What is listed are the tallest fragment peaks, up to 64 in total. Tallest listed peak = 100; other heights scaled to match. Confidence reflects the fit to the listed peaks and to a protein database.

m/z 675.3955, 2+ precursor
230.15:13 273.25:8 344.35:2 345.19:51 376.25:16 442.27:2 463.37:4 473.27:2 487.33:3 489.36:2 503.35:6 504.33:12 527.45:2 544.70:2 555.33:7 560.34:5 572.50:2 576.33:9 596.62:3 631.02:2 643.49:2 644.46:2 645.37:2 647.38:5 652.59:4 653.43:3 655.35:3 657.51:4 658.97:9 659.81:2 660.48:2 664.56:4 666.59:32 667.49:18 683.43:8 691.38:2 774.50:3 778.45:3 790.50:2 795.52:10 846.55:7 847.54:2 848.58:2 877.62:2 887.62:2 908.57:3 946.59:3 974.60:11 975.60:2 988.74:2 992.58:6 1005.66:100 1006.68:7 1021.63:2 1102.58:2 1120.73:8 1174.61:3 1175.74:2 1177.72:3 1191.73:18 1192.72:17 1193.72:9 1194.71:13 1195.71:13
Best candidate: (+229.16)-DPLQYQK(+229.16) (very high)
PTMs: a TMT 6/10/11-plex tag on the N-terminus and a TMT 6/10/11-plex tag on K7; Calculated monoisotopic mass: 1348.7756 Da; Intensity explained: 60%; Cleavages seen: 6 of 6; Taxon: Homo sapiens
Assignments:
230.15 13 n/a
273.25 8 n/a
344.35 2 n/a
345.19 51 b1
376.25 16 y1
442.27 2 b2
463.37 4 n/a
473.27 2 n/a
487.33 3 y2-NH3
489.36 2 n/a
503.35 6 y6²⁺
504.33 12 y2
527.45 2 a3
544.70 2 n/a
555.33 7 b3
560.34 5 n/a
572.50 2 n/a
576.33 9 n/a
596.62 3 n/a
631.02 2 n/a
643.49 2 n/a
644.46 2 n/a
645.37 2 n/a
647.38 5 n/a
652.59 4 n/a
653.43 3 n/a
655.35 3 n/a
657.51 4 n/a
658.97 9 n/a
659.81 2 n/a
660.48 2 n/a
664.56 4 n/a
666.59 32 parent-H2O²⁺
667.49 18 y3
683.43 8 b4
691.38 2 n/a
774.50 3 n/a
778.45 3 y4-NH3
790.50 2 n/a
795.52 10 y4
846.55 7 b5
847.54 2 b5 13C
848.58 2 n/a
877.62 2 n/a
887.62 2 n/a
908.57 3 y5
946.59 3 a6
974.60 11 b6
975.60 2 b6 13C
988.74 2 n/a
992.58 6 n/a
1005.66 100 y6
1006.68 7 y6 13C
1021.63 2 n/a
1102.58 2 n/a
1120.73 8 n/a
1174.61 3 n/a
1175.74 2 n/a
1177.72 3 n/a
1191.73 18 n/a
1192.72 17 n/a
1193.72 9 n/a
1194.71 13 n/a
1195.71 13 n/a

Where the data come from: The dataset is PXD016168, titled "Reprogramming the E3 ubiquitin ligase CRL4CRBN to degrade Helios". The biological source of the sample is Homo sapiens. Conditions of this sample: run type: fraction series; strain: Jurkat; material: cells; health: T-cell acute lymphoblastic leukemia cell line; time: 4 hours; tmt channels: vehicle (DMSO) x3, ALV1 1 µM, ALV2 1 µM; fraction: 22. Proteins were cut into peptides with trypsin. The measurements used Orbitrap Fusion Lumos as the mass spectrometer and CID for fragmentation. Low-resolution MS/MS; allow 0.5 m/z on fragment masses.